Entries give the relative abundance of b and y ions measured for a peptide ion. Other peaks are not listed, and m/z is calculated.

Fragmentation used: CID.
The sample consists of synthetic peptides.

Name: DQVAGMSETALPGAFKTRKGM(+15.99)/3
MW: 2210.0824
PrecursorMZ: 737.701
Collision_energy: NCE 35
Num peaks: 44
244.09 9 b2
254.14 1 y4^2
343.16 8 b3
351.17 1 y3
368.71 1 y6^2
414.20 4 b4
442.24 1 y7^2
471.22 1 b5
477.76 1 y8^2
506.27 1 y9^2
507.27 1 y4
554.80 4 y10^2
602.26 4 b6
608.32 1 y5
611.34 4 y11^2
646.86 3 y12^2
689.29 2 b7
697.38 4 y13^2
761.91 10 y14^2
802.39 1 b16^2
805.42 37 y15^2
818.33 1 b8
852.92 1 b17^2
870.94 14 y16^2
883.48 1 y7
899.45 75 y17^2
919.38 1 b9
930.97 1 b18^2
934.97 100 y18^2
954.52 1 y8
984.51 47 y19^2
990.42 1 b10
995.01 1 b19^2
1011.54 1 y9
1023.53 1 b20^2
1048.54 1 y20^2
1103.50 1 b11
1108.59 1 y10
1200.56 1 b12
1221.68 1 y11
1257.58 1 b13
1292.71 1 y12
1328.62 1 b14
1393.76 1 y13

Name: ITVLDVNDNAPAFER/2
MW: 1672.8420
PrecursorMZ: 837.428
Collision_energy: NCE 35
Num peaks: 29
304.16 4 y2
314.21 1 b3
427.29 3 b4
451.23 8 y3
517.24 1 y9^2
522.27 3 y4
542.32 6 b5
619.32 100 y5
624.29 2 y11^2
641.39 10 b6
680.83 4 y12^2
690.36 15 y6
730.36 14 y13^2
755.43 3 b7
780.89 2 y14^2
804.40 12 y7
870.46 7 b8
919.43 16 y8
984.50 6 b9
1033.47 49 y9
1055.54 37 b10
1132.54 16 y10
1152.59 1 b11
1223.63 5 b12
1247.57 31 y11
1360.65 9 y12
1370.70 3 b13
1459.72 1 y13
1499.74 4 b14

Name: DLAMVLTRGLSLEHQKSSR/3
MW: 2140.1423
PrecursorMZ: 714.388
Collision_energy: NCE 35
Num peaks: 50
229.12 12 b2
239.14 1 y4^2
262.15 1 y2
300.16 16 b3
303.17 1 y5^2
349.18 8 y3
371.70 22 y6^2
431.20 8 b4
436.22 3 y7^2
450.75 1 b8^2
477.28 18 y4
479.26 2 b9^2
492.76 5 y8^2
530.26 6 b5
535.80 1 b10^2
536.28 7 y9^2
579.32 4 b11^2
592.82 1 y10^2
605.34 24 y5
621.33 9 y11^2
635.86 2 b12^2
643.35 8 b6
699.38 18 y12^2
700.38 10 b13^2
742.40 31 y6
744.40 5 b7
749.91 24 y13^2
768.91 10 b14^2
806.45 74 y14^2
832.94 17 b15^2
855.98 79 y15^2
871.44 14 y7
896.99 12 b16^2
900.50 8 b8
921.50 79 y16^2
940.51 6 b17^2
957.02 100 y17^2
957.52 100 b9
984.02 5 b18^2
984.52 8 y8
1013.56 1 y18^2
1070.60 8 b10
1071.55 12 y9
1157.63 5 b11
1184.64 1 y10
1241.66 3 y11
1270.72 4 b12
1399.76 9 b13
1498.81 1 y13
1536.82 1 b14

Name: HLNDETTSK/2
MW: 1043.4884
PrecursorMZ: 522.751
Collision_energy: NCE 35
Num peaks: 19
234.14 14 y2
240.61 3 b4^2
251.15 54 b2
283.15 5 y5^2
305.14 1 b5^2
335.19 10 y3
365.19 2 b3
406.18 4 b7^2
436.24 22 y4
454.22 6 y8^2
480.22 38 b4
565.28 27 y5
609.26 12 b5
680.31 19 y6
710.31 20 b6
794.35 100 y7
811.36 9 b7
898.39 9 b8
907.44 42 y8

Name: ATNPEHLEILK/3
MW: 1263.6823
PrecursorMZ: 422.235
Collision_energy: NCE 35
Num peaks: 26
147.11 1 y1
173.09 14 b2
187.14 1 y3^2
260.20 1 y2
287.14 1 b3
308.21 1 y5^2
325.65 1 b6^2
373.28 1 y3
376.74 1 y6^2
382.19 1 b7^2
384.19 1 b4
441.26 1 y7^2
446.71 1 b8^2
489.78 47 y8^2
502.32 1 y4
503.25 1 b9^2
513.23 1 b5
546.81 100 y9^2
559.80 1 b10^2
597.33 16 y10^2
615.41 1 y5
650.29 1 b6
752.47 1 y6
763.37 1 b7
881.51 1 y7
978.56 1 y8

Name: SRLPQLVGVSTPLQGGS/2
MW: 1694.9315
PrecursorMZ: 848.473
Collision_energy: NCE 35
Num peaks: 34
244.14 1 b2
348.15 5 y4
357.22 4 b3
426.26 1 b8^2
454.28 1 b4
461.24 1 y5
475.79 1 b9^2
519.31 1 b10^2
558.29 67 y6
569.83 1 b11^2
582.34 10 b5
618.36 1 b12^2
659.34 19 y7
674.90 1 b13^2
695.42 18 b6
738.93 15 b14^2
746.37 36 y8
767.44 10 b15^2
794.49 100 b7
804.96 1 y16^2
851.51 1 b8
902.46 57 y10
950.58 91 b9
1001.53 12 y11
1037.61 22 b10
1114.61 6 y12
1138.66 74 b11
1235.71 1 b12
1242.67 1 y13
1339.72 8 y14
1348.79 12 b13
1452.81 4 y15
1476.85 1 b14
1533.87 1 b15

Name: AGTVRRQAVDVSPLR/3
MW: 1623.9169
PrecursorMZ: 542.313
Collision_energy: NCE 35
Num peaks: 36
175.12 22 y1
193.13 1 y3^2
230.11 2 b3
236.65 1 y4^2
243.15 2 b5^2
286.18 3 y5^2
288.20 7 y2
321.20 6 b6^2
329.18 3 b4
385.23 25 b7^2
385.26 25 y3
393.23 3 y7^2
420.74 8 b8^2
470.28 10 b9^2
472.29 20 y4
485.28 16 b5
492.78 8 y9^2
527.79 100 b10^2
571.36 61 y5
577.33 7 b11^2
620.84 29 b12^2
641.38 6 b6
648.88 2 y11^2
669.37 8 b13^2
686.38 27 y6
698.41 3 y12^2
725.91 62 b14^2
769.44 9 b7
777.45 2 y14^2
785.45 7 y7
840.48 11 b8
856.49 5 y8
939.55 3 b9
984.55 2 y9
1054.58 1 b10
1140.65 1 y10

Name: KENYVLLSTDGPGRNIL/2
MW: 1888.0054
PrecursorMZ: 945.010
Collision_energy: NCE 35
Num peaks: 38
359.23 1 y3
372.19 1 b3
421.23 1 y8^2
474.26 1 b8^2
515.27 1 y10^2
515.33 1 y4
535.25 2 b4
572.35 2 y5
582.30 1 b10^2
628.35 1 y12^2
634.32 7 b5
659.34 1 b12^2
669.40 7 y6
726.43 100 y7
747.40 10 b6
759.42 1 y14^2
765.90 8 b14^2
816.44 1 y15^2
822.92 14 b15^2
841.45 8 y8
860.49 19 b7
879.46 56 b16^2
947.52 1 b8
1029.53 36 y10
1048.57 3 b9
1142.62 22 y11
1163.59 53 b10
1220.62 4 b11
1255.70 24 y12
1317.67 1 b12
1354.77 7 y13
1374.69 1 b13
1517.83 2 y14
1530.79 1 b14
1631.88 3 y15
1644.83 1 b15
1757.92 1 b16
1760.92 2 y16